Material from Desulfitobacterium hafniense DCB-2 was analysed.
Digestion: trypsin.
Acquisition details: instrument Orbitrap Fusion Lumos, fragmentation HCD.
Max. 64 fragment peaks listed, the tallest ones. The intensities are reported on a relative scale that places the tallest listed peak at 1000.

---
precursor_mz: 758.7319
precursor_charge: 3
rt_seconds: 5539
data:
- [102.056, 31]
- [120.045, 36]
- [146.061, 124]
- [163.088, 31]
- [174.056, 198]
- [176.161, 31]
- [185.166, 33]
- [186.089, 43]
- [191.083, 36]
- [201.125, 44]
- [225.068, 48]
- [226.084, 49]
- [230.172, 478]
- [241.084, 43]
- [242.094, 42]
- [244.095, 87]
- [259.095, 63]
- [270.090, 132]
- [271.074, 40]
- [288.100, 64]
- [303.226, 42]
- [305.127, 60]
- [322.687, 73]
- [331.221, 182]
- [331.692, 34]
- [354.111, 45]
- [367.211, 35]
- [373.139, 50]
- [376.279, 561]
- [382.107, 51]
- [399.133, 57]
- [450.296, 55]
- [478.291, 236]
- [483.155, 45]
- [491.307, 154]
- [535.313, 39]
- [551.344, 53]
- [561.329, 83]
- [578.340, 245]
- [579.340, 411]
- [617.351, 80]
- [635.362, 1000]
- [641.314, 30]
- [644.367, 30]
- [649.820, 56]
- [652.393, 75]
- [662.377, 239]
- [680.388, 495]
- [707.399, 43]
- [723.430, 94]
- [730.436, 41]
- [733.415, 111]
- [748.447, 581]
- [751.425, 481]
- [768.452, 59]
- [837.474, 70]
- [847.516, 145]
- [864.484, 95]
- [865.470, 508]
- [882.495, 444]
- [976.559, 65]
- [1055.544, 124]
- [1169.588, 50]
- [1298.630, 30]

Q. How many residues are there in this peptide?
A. It contains 16 residues.

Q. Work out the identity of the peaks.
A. 102.056 imm(E), 186.089 int. AN, 226.084 int. NE-18, 230.172 tag ion, 241.084 int. EE-18, 244.095 int. NE, 259.095 int. EE, 303.226 a1, 305.127 int. NW(+3.99), 331.221 b1, 373.139 int. NEE, 376.279 y1, 450.296 a2, 478.291 b2, 491.307 y2, 551.344 a3, 561.329 b3-18, 578.340 y3, 579.340 b3, 617.351 y4-18, 635.362 y4, 652.393 a4, 662.377 b4-18, 680.388 b4, 723.430 a5, 730.436 y5-18, 733.415 b5-18, 748.447 y5, 751.425 b5, 837.474 a6, 847.516 y6, 865.470 b6, 976.559 y7, 1055.544 b7, 1169.588 b8, 1298.630 b9

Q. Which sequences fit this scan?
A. (+229.16)-TFTTANW(+3.99)NEEVLGSDK(+229.16), good, 90%

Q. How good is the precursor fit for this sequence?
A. We calculate m/z 758.7267, so the error is +6.9 ppm.